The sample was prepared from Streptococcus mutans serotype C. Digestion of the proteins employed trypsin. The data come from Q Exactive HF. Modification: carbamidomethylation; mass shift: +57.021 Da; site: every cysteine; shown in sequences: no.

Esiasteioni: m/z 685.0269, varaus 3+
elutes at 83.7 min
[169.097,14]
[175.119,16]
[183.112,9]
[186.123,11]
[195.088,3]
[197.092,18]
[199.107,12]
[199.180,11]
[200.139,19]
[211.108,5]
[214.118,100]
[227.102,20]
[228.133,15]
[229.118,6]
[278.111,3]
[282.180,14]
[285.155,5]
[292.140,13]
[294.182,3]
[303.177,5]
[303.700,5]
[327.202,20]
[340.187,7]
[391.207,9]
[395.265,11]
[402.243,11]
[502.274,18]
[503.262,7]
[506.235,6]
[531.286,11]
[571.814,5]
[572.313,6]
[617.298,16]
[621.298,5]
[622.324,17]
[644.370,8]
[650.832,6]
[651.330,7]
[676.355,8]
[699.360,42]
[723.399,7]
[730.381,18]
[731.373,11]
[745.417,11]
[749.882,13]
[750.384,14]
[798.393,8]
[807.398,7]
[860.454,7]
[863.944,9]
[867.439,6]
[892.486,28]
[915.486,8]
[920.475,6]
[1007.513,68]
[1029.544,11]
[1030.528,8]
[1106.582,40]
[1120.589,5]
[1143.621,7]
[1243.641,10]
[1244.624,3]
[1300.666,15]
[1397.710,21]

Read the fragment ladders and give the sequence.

The precursor's neutral mass is 2052.059 Da, given m/z 685.0269 and charge 3+.

y-ion series, C-terminus onward, starting at 19.018 (water plus a proton):
y1 175.119: +156.101 = R
y2 303.177: +128.058 = Q
y3 402.243: +99.066 = V
y4 531.286: +129.043 = E
y5 644.370: +113.084 = L/I
y6 745.417: +101.047 = T
y7 892.486: +147.069 = F
y8 1007.513: +115.027 = D
y9 1106.582: +99.069 = V
y10 1243.641: +137.059 = H
y11 1300.666: +57.025 = G
y12 1397.710: +97.044 = P
Whole peptide (MH+) minus the last y ion: 655.36 = an open gap

With a proton (1.007) as the starting point, the b ladder from the N-terminus reads:
b2 214.118: +213.111 = a gap that may be G + R, or N + V (this step gives no order)
b3 327.202: +113.084 = L/I

b 327.202 plus y 1397.710 differs from the neutral mass plus two protons by 329.16 = an open gap

These singly charged ions give only part of the sequence: [213.111]L[329.16]PGHVDFTLEVQR. Leu and Ile weigh the same, so both are written L.

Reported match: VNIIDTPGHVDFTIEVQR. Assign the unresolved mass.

VN accounts for the 213.111 gap (calc. 213.111).
IDT accounts for the 329.16 gap (calc. 329.159).
Calculated mass 2052.064 Da; observed 2052.059 Da.

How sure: 99%
Peak labels: 175.119: y1+, 303.177: y2+, 402.243: y3+, 531.286: y4+, 644.370: y5+, 745.417: y6+, 892.486: y7+, 1007.513: y8+, 1106.582: y9+, 1243.641: y10+, 622.324: y10++, 1300.666: y11+, 650.832: y11++, 1397.710: y12+, 699.360: y12++, 749.882: y13++, 807.398: y14++, 863.944: y15++, 920.475: y16++, 214.118: b2+, 327.202: b3+, 798.393: y14-H2O++, 197.092: b2-NH3+, 1029.544: b10-NH3+, 867.439: b16-NH3++, 186.123: a2+, 195.088: internal-GH, 199.107: internal-TP, 200.139: internal-NI-CO, 228.133: internal-NI, 229.118: internal-ID, 292.140: internal-PGH, 391.207: internal-PGHV, 506.235: internal-PGHVD, 651.330: y11++ isotope, 750.384: y13++ isotope